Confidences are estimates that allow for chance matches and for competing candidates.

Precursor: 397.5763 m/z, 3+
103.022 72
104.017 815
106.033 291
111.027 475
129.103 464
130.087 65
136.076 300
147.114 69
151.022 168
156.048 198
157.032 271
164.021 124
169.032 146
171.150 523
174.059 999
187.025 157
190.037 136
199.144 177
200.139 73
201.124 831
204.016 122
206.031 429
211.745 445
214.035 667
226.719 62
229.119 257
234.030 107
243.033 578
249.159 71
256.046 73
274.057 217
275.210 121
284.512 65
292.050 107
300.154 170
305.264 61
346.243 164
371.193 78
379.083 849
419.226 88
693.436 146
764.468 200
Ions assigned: y1 147.114, y2 275.210, y3 346.243, y6 693.436, y7 764.468, b2 199.144, y1-H2O 129.103, y1-NH3 130.087, a2 171.150, Imm-Y 136.076
Possible sequences: {"VVDLAAYIAKK": "99%"}
Mods: none; Share of listed intensity explained: 19%; Cleavages seen: 6 of 10; Protein: Glyceraldehyde-3-phosphate dehydrogenase 1 (gapA, P09124); Measured neutral mass: 1189.707 Da; Order not fixed by the main ion series: D3-L4, A6-I8

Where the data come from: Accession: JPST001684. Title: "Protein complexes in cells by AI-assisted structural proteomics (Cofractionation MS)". The sample analysed here came from Bacillus subtilis subsp. subtilis str. 168. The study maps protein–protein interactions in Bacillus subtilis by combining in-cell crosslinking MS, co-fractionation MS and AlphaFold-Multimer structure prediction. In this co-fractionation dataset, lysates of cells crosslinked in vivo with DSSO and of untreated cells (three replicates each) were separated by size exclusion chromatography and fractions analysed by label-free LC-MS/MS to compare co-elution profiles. Sample details: strain: 168. Digestion of the proteins employed trypsin. Spectra from Q Exactive.